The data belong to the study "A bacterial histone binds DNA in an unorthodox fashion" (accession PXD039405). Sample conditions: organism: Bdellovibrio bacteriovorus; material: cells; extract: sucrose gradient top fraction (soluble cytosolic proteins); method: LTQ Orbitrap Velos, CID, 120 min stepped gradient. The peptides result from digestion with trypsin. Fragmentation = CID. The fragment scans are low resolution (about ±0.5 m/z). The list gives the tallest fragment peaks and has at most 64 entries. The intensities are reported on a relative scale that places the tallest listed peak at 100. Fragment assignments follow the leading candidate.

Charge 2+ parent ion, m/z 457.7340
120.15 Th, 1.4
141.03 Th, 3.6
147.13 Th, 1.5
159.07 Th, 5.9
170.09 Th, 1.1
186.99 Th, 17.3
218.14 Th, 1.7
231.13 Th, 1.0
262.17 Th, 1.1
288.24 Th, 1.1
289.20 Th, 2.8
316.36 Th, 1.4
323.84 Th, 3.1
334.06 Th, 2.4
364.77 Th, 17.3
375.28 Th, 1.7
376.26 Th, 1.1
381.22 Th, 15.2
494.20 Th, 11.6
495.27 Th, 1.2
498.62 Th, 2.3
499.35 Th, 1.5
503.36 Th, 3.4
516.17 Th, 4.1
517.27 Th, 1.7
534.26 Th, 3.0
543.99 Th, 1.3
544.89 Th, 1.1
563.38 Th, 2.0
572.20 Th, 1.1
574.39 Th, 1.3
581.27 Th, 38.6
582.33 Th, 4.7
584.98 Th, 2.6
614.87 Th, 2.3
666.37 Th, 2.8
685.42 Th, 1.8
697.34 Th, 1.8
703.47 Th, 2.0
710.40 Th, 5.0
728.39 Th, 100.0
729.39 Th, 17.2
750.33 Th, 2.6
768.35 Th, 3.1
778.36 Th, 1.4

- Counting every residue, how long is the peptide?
  8 amino acid residues.

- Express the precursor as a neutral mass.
  Neutral mass = 2 × (m/z − 1.00728) = 913.453 Da.

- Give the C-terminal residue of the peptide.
  Lysine [K].

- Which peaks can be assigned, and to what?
  y1 +K (147.13), y2 +A (218.14), y3 +Y (381.22), y4 +I (494.20), y5 +S (581.27), y6 +F (728.39), y6++ (364.77), b2 +GE (186.99), b3 +F (334.06), b5 +SI (534.26), b7 +YA (768.35), y6-H2O (710.40), b5-H2O (516.17), b7-H2O (750.33), a2 (159.07), y4 M+1 (495.27), b5-H2O M+1 (517.27), y5 M+1 (582.33), y6 M+1 (729.39)

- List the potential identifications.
  GEFSIYAK
Confidence: 99%

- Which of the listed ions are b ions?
  b2, b3, b5 and b7.

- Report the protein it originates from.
  Lysine--tRNA ligase (lysS, Q6MKP9, Bdellovibrio bacteriovorus), residues 136 to 143.

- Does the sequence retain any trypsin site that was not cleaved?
  The peptide contains none.

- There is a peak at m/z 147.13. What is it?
  The annotation at m/z 147.13 is y1, which stands for the last residue (K), charge 1+.